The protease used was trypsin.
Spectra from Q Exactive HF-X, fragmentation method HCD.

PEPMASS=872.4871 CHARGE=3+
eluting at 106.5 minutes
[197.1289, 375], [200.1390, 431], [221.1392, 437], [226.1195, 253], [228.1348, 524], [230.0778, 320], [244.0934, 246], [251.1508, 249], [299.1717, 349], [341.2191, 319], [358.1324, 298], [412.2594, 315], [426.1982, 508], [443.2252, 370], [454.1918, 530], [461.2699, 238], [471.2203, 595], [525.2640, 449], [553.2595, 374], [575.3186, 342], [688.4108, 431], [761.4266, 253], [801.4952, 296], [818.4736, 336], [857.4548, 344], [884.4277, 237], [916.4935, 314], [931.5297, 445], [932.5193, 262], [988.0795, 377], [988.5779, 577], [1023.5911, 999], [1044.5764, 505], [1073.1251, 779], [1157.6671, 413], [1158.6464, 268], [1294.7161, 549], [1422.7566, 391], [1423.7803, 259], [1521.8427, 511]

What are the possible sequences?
{"GADNLVAINLIVQHIQDILNGGLSK": 0.99}

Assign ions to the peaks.
461.2699 -> y5, 575.3186 -> y6, 688.4108 -> y7, 801.4952 -> y8, 916.4935 -> y9, 1044.5764 -> y10, 1157.6671 -> y11, 1294.7161 -> y12, 1422.7566 -> y13, 1521.8427 -> y14, 761.4266 -> y14++, 931.5297 -> y17++, 988.0795 -> y18++, 1023.5911 -> y19++, 1073.1251 -> y20++, 244.0934 -> b3, 358.1324 -> b4, 471.2203 -> b5, 454.1918 -> b5-NH3, 553.2595 -> b6-NH3, 443.2252 -> a5, 200.1390 -> NL-CO internal, 228.1348 -> NL internal, 230.0778 -> DN internal, 251.1508 -> HI internal, 299.1717 -> AIN internal, 341.2191 -> INL internal, 412.2594 -> AINL internal, 988.5779 -> y18++ iso1